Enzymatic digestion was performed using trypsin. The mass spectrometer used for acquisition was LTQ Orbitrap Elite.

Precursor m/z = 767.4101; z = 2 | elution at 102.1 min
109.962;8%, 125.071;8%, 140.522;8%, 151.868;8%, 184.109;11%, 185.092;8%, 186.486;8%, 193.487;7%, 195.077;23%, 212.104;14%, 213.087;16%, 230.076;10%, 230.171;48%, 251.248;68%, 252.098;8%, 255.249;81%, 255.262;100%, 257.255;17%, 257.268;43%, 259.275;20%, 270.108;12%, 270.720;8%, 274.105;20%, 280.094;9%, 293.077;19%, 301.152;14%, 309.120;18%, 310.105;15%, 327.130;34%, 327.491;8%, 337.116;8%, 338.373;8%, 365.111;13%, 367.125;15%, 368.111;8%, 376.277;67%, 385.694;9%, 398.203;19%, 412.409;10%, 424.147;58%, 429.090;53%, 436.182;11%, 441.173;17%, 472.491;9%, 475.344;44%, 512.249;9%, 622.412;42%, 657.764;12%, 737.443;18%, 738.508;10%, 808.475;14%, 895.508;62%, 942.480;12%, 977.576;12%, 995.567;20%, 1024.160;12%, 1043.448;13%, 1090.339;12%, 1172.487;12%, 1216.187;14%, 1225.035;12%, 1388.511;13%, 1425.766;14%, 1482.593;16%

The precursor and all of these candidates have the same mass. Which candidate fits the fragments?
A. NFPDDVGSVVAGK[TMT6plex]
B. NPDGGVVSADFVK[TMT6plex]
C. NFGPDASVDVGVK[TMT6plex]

B, namely NPDGGVVSADFVK[TMT6plex].

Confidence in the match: near certain
What each peak is:
184.109	a_2
195.077	b_2-NH3
212.104	b_2
230.076	internal DGG
230.171	intact tag
270.108	internal PDG
274.105	internal SAD
309.120	b_3-H2O
310.105	b_3-NH3
327.130	b_3
367.125	b_4-NH3
376.277	y_1
424.147	b_5-NH3
441.173	b_5
475.344	y_2
622.412	y_3
737.443	y_4
808.475	y_5
895.508	y_6